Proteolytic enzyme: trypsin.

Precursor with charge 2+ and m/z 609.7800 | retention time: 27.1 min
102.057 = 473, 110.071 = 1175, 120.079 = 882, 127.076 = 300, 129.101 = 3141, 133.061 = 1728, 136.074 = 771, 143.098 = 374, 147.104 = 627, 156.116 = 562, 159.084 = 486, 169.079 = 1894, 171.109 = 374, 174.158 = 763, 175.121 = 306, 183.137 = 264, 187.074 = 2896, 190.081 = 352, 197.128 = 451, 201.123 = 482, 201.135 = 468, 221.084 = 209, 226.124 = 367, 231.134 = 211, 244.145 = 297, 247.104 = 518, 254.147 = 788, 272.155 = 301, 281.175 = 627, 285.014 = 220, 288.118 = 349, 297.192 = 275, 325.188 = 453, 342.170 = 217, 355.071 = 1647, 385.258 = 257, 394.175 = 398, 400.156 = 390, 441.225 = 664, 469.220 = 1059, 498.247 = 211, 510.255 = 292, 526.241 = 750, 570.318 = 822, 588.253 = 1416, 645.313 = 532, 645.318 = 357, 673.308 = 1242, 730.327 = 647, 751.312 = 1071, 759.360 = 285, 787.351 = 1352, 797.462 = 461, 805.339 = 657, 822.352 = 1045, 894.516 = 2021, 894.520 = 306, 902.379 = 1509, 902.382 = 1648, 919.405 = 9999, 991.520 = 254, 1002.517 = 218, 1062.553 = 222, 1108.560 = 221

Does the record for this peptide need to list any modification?
No.

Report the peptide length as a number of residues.
Number of residues: 12.

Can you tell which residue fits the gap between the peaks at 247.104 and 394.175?
Gap: 147.071 | Match: phenylalanine (F) | Residue mass: 147.068

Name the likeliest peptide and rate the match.
EGIPAYHGFGGN 99%

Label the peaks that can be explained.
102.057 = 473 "a1", 110.071 = 1175 "H immonium", 120.079 = 882 "F immonium", 127.076 = 300 "unassigned", 129.101 = 3141 "unassigned", 133.061 = 1728 "y1", 136.074 = 771 "Y immonium", 143.098 = 374 "unassigned", 147.104 = 627 "unassigned", 156.116 = 562 "unassigned", 159.084 = 486 "unassigned", 169.079 = 1894 "unassigned", 171.109 = 374 "unassigned", 174.158 = 763 "unassigned", 175.121 = 306 "unassigned", 183.137 = 264 "unassigned", 187.074 = 2896 "b2", 190.081 = 352 "y2", 197.128 = 451 "unassigned", 201.123 = 482 "unassigned", 201.135 = 468 "unassigned", 221.084 = 209 "unassigned", 226.124 = 367 "unassigned", 231.134 = 211 "unassigned", 244.145 = 297 "unassigned", 247.104 = 518 "y3", 254.147 = 788 "unassigned", 272.155 = 301 "unassigned", 281.175 = 627 "unassigned", 285.014 = 220 "unassigned", 288.118 = 349 "unassigned", 297.192 = 275 "unassigned", 325.188 = 453 "unassigned", 342.170 = 217 "unassigned", 355.071 = 1647 "unassigned", 385.258 = 257 "unassigned", 394.175 = 398 "y4", 400.156 = 390 "unassigned", 441.225 = 664 "unassigned", 469.220 = 1059 "internal-PAYH", 498.247 = 211 "unassigned", 510.255 = 292 "unassigned", 526.241 = 750 "internal-PAYHG", 570.318 = 822 "unassigned", 588.253 = 1416 "y6", 645.313 = 532 "unassigned", 645.318 = 357 "unassigned", 673.308 = 1242 "internal-PAYHGF", 730.327 = 647 "unassigned", 751.312 = 1071 "y7", 759.360 = 285 "unassigned", 787.351 = 1352 "unassigned", 797.462 = 461 "unassigned", 805.339 = 657 "y8-17", 822.352 = 1045 "y8", 894.516 = 2021 "unassigned", 894.520 = 306 "unassigned", 902.379 = 1509 "y9-17", 902.382 = 1648 "unassigned", 919.405 = 9999 "y9", 991.520 = 254 "unassigned", 1002.517 = 218 "unassigned", 1062.553 = 222 "unassigned", 1108.560 = 221 "unassigned"

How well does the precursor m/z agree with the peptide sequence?
Error in ppm: -0.9 (calculated m/z 609.7805).

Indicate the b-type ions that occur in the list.
b2.

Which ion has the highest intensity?
At m/z 919.405 the ion is y9, which denotes the last 9 residues (PAYHGFGGN), charge 1+.